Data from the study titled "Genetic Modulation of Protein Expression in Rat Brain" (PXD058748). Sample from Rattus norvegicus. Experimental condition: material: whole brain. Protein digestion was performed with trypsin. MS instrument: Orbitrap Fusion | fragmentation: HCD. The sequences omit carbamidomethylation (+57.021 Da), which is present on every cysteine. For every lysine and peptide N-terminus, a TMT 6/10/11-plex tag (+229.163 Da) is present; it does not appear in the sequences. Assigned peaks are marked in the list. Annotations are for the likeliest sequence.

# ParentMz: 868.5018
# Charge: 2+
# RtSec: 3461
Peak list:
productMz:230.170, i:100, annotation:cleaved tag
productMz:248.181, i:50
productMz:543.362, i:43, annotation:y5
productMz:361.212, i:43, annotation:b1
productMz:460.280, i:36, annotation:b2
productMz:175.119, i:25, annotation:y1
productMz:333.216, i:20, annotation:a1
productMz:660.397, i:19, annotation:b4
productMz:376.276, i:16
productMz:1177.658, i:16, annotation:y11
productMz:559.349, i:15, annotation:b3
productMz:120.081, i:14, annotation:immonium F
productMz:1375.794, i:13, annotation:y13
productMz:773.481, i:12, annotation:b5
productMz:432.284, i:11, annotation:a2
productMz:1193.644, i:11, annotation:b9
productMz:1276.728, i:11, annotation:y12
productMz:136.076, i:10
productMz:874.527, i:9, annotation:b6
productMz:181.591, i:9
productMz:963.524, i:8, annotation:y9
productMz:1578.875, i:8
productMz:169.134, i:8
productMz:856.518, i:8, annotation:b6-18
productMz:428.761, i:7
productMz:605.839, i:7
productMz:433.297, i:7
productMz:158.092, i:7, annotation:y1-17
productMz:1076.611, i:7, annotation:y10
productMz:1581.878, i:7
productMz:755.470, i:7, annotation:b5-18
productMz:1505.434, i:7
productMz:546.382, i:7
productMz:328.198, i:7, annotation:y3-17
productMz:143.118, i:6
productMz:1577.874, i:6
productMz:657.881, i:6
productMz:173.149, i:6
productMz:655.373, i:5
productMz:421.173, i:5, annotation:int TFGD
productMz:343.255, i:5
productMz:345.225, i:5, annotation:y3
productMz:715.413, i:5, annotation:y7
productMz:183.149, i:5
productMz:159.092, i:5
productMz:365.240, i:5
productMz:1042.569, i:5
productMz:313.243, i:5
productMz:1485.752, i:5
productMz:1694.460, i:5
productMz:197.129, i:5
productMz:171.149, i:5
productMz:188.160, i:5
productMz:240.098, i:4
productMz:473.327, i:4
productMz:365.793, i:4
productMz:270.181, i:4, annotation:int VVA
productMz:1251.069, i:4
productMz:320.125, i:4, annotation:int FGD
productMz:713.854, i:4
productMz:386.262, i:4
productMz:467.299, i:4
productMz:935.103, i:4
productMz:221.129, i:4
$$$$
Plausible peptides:
1) MVVTLTFGDVVAVR, 99%
Modifications: only the fixed ones
Calculated mass: 1734.9905 Da
Explained intensity: 64%
Cleavages seen: 10 of 13
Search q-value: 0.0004
Species: Rattus norvegicus